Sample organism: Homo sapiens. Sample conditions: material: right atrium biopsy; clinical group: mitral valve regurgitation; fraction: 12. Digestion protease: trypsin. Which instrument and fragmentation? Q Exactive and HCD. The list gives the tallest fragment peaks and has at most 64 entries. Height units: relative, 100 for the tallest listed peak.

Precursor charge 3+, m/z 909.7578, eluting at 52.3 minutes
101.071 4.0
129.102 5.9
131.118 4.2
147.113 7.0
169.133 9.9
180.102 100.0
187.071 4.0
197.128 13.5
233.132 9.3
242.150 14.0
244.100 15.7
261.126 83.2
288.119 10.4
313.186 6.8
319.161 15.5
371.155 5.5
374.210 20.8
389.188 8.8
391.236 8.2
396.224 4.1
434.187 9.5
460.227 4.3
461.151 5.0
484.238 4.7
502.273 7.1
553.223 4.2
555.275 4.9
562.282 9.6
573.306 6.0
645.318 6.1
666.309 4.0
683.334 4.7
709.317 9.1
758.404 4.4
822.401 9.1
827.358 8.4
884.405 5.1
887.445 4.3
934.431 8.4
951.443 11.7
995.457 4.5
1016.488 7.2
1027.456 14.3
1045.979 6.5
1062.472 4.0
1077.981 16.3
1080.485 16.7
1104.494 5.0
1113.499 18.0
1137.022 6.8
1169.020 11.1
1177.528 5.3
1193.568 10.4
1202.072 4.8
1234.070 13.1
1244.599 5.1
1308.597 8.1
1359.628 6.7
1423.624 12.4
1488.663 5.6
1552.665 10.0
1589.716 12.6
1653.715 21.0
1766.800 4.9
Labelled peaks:
147.113,y(1) +K
319.161,y(3) +GD
434.187,y(4) +D
562.282,y(5) +K
709.317,y(6) +M(ox)
822.401,y(7) +L
951.443,y(8) +E
1080.485,y(9) +E
1193.568,y(10) +I
1308.597,y(11) +D
1423.624,y(12) +D
1552.665,y(13) +E
1653.715,y(14) +T
827.358,y(14)^2
1766.800,y(15) +I
934.431,y(16)^2 +T
1027.456,y(18)^2 +GE
1077.981,y(19)^2 +T
1113.499,y(20)^2 +A
1177.528,y(21)^2 +Q
1234.070,y(22)^2 +L
261.126,b(2) +IM(ox)
374.210,b(3) +L
502.273,b(4) +Q
573.306,b(5) +A
129.102,y(1)-H2O
645.318,y(6)-CH4SO
758.404,y(7)-CH4SO
887.445,y(8)-CH4SO
1016.488,y(9)-CH4SO
1062.472,y(9)-H2O
1244.599,y(11)-CH4SO
1359.628,y(12)-CH4SO
1488.663,y(13)-CH4SO
1589.716,y(14)-CH4SO
995.457,y(18)-CH4SO^2
1045.979,y(19)-CH4SO^2
1104.494,y(20)-H2O^2
1169.020,y(21)-NH3^2
1202.072,y(22)-CH4SO^2
197.128,b(2)-CH4SO
233.132,a(2)
187.071,int GE
242.150,int LQ
288.119,int TGE
313.186,int LQA
461.151,int TEDD
101.071,immonium Q
Best candidate: IM(ox)LQATGETITEDDIEELM(ox)KDGDK
Confidence: secure
Close rivals: nothing close
Monoisotopic mass: 2726.2514 Da
Matched intensity: 73%
Protein's organism: Homo sapiens
Order not shown by the fragments: I1-M2, G7-E8, G22-D23